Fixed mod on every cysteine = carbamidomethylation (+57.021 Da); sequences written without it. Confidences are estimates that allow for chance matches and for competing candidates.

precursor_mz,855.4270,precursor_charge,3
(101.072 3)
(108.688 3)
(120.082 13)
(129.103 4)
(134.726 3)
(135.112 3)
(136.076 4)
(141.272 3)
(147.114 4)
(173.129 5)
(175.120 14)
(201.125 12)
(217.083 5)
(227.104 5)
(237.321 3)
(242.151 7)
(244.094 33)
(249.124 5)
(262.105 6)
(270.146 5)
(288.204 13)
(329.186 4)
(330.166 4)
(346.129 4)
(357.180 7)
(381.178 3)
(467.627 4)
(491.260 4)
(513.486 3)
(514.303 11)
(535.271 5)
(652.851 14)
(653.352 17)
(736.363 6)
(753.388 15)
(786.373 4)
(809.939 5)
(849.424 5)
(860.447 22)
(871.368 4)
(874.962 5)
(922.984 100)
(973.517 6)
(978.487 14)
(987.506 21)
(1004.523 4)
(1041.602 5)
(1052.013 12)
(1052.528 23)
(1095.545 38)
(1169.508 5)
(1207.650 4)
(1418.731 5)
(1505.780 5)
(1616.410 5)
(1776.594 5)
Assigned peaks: 175.120 is y1; 288.204 is y2; 514.303 is y4; 860.447 is y8; 1207.650 is y11; 652.851 is y12^2; 1418.731 is y14; 1505.780 is y15; 753.388 is y15^2; 809.939 is y16^2; 922.984 is y18^2; 987.506 is y19^2; 1052.013 is y20^2; 1095.545 is y21^2; 262.105 is b3; 978.487 is y19-H2O^2; 244.094 is b3-H2O; 357.180 is b4-H2O; 849.424 is precursor-H2O^3; 173.129 is internal-SL-CO; 201.125 is internal-SL; 217.083 is internal-SE; 227.104 is internal-EP; 330.166 is internal-LSE; 346.129 is internal-SEE; 653.352 is y12^2+i
Candidate sequences:
#1 SSSLSEEPELSGGPPHITSSAPELR (prob. 0.99)
Molecular formula: C108H174N30O42; Precursor error: +7.4 ppm; Precursor neutral mass: 2563.259 Da

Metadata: Organism: Homo sapiens. Sample conditions: method: Q Exactive, LC-MS/MS. Fragmentation type: HCD.